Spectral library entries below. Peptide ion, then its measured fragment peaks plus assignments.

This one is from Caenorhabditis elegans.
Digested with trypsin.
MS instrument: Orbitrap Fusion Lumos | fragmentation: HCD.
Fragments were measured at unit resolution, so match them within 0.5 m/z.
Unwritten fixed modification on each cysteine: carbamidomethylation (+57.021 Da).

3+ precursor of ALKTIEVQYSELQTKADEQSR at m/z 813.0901
242.15;5 | 313.25;9 (b3) | 344.20;5 | 352.27;4 | 396.33;7 (b4-H2O) |
414.30;14 (b4) | 417.31;4 (y7++) | 467.88;4 (y8++) | 509.37;5 (b5-H2O) | 519.30;9 (y4) |
522.81;4 | 523.67;4 | 527.34;6 (b5) | 532.04;4 (y9++) | 571.44;4 |
588.46;7 (y10++) | 634.45;7 (y5) | 656.40;5 (b6) | 696.50;10 (y12++) | 705.40;15 (y6) |
745.93;12 (y19-H2O+++) | 751.89;61 (y19+++) | 755.56;7 (b7) | 778.06;16 (y13++) | 789.51;8 (y20+++) |
801.88;8 | 807.24;28 (precursor-H2O+++) | 833.42;20 (y7) | 842.00;17 (y14++) | 883.50;6 (b8) |
891.56;33 (y15++) | 934.61;18 (y8) | 947.01;6 (y16-H2O++) | 956.14;56 (y16++) | 1012.67;50 (y17++) |
1054.13;14 (y18-H2O++) | 1063.08;100 (y18++) | 1127.17;19 (y19++) | 1175.66;7 (y10) | 1391.86;9 (y12)
Confidence: 99%

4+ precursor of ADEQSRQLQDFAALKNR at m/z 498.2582
217.07;13 | 244.14;13 | 245.11;17 | 265.79;13 (y4++) | 301.41;23 (y5++) |
410.45;52 (y7++) | 417.28;34 (y3) | 420.05;14 | 467.68;26 (y8++) | 484.27;18 |
487.53;15 (y12+++) | 489.30;16 | 492.64;22 | 493.45;26 | 510.69;24 |
511.73;16 | 516.53;65 (y13+++) | 523.13;38 | 524.86;16 | 530.37;59 (y4) |
532.12;28 (y9++) | 548.17;13 | 553.58;64 | 559.21;76 (y14+++) | 568.58;29 |
583.23;14 | 590.57;42 | 596.43;74 | 601.46;84 (y5) | 602.36;100 (y15+++) |
611.26;16 | 634.61;56 | 640.55;95 (y16+++) | 641.32;17 | 652.27;13 (y11++) |
672.47;63 (y6) | 673.42;14 (y6 isotope) | 819.47;27 (y7) | 934.58;30 (y8) | 985.45;14
Confidence: 99%